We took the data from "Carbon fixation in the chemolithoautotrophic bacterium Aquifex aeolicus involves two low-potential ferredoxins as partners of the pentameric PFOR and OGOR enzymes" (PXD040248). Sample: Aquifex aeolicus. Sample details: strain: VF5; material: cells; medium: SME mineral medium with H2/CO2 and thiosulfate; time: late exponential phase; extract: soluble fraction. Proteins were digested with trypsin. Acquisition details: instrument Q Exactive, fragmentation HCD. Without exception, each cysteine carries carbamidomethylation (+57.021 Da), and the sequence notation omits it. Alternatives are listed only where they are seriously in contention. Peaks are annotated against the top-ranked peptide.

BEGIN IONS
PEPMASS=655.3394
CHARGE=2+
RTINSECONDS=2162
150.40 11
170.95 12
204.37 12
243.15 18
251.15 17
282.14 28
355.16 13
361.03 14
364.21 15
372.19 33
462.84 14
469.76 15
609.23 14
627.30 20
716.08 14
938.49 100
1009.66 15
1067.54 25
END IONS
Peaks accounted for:
  627.30 y5
  938.49 y8
  469.76 y8^2+
  1067.54 y9
  243.15 b2
  372.19 b3
  355.16 b3-NH3
Potential peptides:
- NKEPTLPPEER (0.90)
Elemental formula: C56H92N16O20
Mass error: -2.4 ppm
Cleavages seen: 3 of 10
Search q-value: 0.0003
Neutral mass: 1308.664 Da
Order taken from the database: N1-K2, P4-L6, P7-R11